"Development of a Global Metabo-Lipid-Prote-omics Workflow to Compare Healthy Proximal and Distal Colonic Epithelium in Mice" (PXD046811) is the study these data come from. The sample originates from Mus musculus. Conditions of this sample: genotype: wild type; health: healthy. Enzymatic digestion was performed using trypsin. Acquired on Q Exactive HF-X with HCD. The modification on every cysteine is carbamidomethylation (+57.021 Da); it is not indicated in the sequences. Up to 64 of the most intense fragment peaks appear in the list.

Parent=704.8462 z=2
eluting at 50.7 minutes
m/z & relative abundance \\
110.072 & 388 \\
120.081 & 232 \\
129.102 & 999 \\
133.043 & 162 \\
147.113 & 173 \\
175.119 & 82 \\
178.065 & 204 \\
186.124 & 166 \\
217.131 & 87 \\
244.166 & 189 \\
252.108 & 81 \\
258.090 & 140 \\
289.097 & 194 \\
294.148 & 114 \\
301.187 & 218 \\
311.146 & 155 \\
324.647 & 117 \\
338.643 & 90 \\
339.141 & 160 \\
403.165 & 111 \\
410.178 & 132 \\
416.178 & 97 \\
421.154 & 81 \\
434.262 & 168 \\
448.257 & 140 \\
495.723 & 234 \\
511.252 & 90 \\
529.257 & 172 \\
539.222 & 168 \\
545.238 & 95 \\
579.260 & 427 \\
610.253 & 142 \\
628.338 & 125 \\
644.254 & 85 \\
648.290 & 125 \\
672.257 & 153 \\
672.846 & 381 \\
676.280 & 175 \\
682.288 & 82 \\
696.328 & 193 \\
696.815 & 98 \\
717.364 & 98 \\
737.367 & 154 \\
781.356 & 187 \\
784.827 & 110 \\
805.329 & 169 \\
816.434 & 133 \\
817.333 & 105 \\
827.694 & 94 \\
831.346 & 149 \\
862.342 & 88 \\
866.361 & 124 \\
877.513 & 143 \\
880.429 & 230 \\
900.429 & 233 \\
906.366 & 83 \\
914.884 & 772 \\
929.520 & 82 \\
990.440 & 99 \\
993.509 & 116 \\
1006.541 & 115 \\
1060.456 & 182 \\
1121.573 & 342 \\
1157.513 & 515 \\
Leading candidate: DGDKLVVECVM(+15.99)K (confidence 90%)
Modified residues: oxidation on M11
Mass error: +2.9 ppm
Bonds covered: 6 of 11
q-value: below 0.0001
Protein match: Fatty acid-binding protein, adipocyte (Fabp4, P04117)
Measured neutral mass: 1407.678 Da
Order not shown by the fragments: D1-K4, E8-V10
What each peak is: 129.102: y1-18 | 133.043: C(cam) immonium | 147.113: y1 | 294.148: y2 | 416.178: b4 | 511.252: b5-18 | 529.257: b5 | 628.338: b6 | 672.846: prec-64^2 | 682.288: y5 | 696.328: prec-17^2 | 717.364: y6-64 | 781.356: y6 | 816.434: y7-64 | 880.429: y7 | 993.509: y8